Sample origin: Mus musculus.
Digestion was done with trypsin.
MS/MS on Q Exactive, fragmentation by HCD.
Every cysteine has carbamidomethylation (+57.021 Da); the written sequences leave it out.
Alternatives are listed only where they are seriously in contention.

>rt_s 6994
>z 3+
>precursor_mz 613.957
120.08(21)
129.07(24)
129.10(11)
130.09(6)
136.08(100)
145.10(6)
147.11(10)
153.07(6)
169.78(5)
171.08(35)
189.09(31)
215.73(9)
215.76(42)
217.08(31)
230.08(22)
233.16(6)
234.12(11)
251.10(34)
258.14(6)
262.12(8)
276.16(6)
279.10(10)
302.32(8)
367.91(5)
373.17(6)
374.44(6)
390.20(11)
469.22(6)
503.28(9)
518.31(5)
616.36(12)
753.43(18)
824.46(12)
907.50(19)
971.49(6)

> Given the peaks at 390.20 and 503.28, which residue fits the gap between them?
Measured gap 113.08 versus residue mass 113.08: a match to leucine or isoleucine (L/I).

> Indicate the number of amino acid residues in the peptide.
15 amino acid residues.

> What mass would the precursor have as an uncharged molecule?
With 1.00728 as the proton mass, (m/z − 1.00728) × 3 = 1838.849 Da.

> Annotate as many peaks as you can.
y1 +K	147.11
y2 +E	276.16
y3 +N	390.20
y4 +I	503.28
y5 +L	616.36
y6 +H	753.43
y7 +A	824.46
y8 +M[Oxidation]	971.49
b2 +TD	217.08
y1-H2O	129.10
y1-NH3	130.09
y2-H2O	258.14
y3-NH3	373.17
y8-CH4SO	907.50
a2	189.09
internal-DN	230.08
internal-DY-CO	251.10
internal-DY	279.10
internal-LM[Oxidation]AH	469.22
F immonium	120.08
Y immonium	136.08

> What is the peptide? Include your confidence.
TDYDNFLM[Oxidation]AHLINEK [0.99]

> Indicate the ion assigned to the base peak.
mz=136.08; ion=Y immonium; description=the immonium ion of tyrosine

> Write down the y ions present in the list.
y1, y2, y3, y4, y5, y6, y7 and y8.